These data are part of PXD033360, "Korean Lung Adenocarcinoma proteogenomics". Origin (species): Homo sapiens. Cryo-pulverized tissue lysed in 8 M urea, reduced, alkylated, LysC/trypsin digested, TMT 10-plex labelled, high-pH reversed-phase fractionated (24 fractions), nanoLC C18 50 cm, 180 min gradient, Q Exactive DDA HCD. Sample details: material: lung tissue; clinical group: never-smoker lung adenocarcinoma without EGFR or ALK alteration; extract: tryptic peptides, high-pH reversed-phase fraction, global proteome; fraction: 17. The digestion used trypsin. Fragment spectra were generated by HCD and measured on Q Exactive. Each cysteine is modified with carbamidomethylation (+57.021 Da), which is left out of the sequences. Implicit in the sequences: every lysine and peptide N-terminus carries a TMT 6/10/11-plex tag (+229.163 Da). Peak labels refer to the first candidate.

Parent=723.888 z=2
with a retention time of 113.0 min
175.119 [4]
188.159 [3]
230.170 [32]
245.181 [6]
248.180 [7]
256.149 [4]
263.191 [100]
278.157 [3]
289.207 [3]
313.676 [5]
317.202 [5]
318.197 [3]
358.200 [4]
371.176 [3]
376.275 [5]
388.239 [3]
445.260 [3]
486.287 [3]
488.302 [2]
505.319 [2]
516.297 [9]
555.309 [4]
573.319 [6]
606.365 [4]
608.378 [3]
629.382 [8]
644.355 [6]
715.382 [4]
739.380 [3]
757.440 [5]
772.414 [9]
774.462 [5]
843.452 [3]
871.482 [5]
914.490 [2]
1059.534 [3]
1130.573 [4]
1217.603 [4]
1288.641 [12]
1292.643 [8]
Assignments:
230.17: cleaved tag
516.30: b4
629.38: b5
317.20: b1
757.44: b6
871.48: b7
175.12: y1
1130.57: y11
1059.53: y10
445.26: b3
289.21: a1
388.24: b2
488.30: a4
Match: SAGAIQNLCAGR
ID confidence: very strong, 99%
Close rivals: none
Formula: C56[13C]4H104N19[15N]O19S; Calculated mass: 1445.7612 Da; Cleavages seen: 8 of 11; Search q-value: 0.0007; Source protein: Catenin delta-1 (CTNND1, O60716); Location: 684-695; Observed mass: 1445.761 Da; Order not fixed by the main ion series: L8-G11